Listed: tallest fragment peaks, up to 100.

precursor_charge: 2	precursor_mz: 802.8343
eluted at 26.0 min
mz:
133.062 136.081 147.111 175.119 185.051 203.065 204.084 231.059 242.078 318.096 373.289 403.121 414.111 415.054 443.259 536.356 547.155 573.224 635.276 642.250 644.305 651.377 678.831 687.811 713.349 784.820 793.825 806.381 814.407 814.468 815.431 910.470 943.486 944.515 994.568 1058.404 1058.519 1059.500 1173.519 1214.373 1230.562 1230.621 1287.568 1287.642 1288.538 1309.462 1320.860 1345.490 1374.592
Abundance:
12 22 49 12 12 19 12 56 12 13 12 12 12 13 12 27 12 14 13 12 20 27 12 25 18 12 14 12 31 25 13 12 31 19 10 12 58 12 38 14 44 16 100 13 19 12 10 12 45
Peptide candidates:
  DDSGGDDEYDYLIK, 0.99
Precursor error: +0.9 ppm | Matched intensity: 65% | Cleavages seen: 12 of 13 | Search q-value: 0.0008 | Stretches of unproven order: none
Annotation: y(1) at 147.111, a(2) at 203.065, b(2) at 231.059, b(3) at 318.096, y(3) at 373.289, b(5)-H2O at 414.111, y(4) at 536.356, b(6) at 547.155, y(11)-H2O^2 at 635.276, y(11)^2 at 644.305, y(5) at 651.377, y(12)-H2O^2 at 678.831, y(12)^2 at 687.811, precursor-H2O^2 at 793.825, y(6) at 814.407, y(7) at 943.486, y(8) at 1058.519, y(9) at 1173.519, b(11)-H2O at 1214.373, y(10) at 1230.562, y(11) at 1287.568, b(12) at 1345.490, y(12) at 1374.592

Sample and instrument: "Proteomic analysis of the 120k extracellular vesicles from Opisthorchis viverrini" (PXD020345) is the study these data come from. The origin of the sample is Opisthorchis viverrini. Recorded for this sample: material: 120k extracellular vesicles from adult worm excretory/secretory products; medium: RPMI 1640 with 1% glucose; extract: intravesicular cargo proteins (sonication release); fraction: gel slice 5. Digestion was done with trypsin. The data come from TripleTOF 6600.